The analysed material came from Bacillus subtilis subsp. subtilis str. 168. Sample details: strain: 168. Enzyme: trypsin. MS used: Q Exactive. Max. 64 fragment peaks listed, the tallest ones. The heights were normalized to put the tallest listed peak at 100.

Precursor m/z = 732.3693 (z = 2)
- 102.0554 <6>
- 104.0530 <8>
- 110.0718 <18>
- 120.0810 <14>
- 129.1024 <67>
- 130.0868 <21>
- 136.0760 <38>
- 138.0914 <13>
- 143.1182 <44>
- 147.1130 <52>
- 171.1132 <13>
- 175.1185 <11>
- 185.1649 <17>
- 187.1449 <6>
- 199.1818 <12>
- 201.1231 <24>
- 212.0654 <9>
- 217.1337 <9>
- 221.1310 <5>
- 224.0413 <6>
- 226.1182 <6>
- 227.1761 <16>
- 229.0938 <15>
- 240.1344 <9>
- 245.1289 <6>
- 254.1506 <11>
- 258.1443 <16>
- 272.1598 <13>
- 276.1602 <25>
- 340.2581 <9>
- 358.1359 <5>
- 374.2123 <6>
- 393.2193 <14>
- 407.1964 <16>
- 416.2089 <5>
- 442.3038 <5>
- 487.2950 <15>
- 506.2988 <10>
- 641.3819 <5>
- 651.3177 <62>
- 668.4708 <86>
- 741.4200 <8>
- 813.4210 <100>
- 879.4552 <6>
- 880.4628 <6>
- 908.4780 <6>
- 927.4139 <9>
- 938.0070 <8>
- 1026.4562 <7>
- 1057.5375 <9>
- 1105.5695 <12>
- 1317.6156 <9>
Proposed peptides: {"RSAVQVGDPFMEK": "good"}
Mods: none; Elemental formula: C63H102N18O20S; Cleavages seen: 5 of 12; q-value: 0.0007; Measured neutral mass: 1462.724 Da; Order not fixed by the main ion series: R1-V6, G7-D8, P9-F10
Assignments: 102.0554 is imm E, 104.0530 is imm M, 120.0810 is imm F, 129.1024 is y(1)-H2O, 130.0868 is y(1)-NH3, 147.1130 is y(1), 258.1443 is y(2)-H2O, 276.1602 is y(2), 407.1964 is y(3), 641.3819 is b(6), 651.3177 is y(5), 813.4210 is b(8), 1057.5375 is b(10), 1317.6156 is b(12)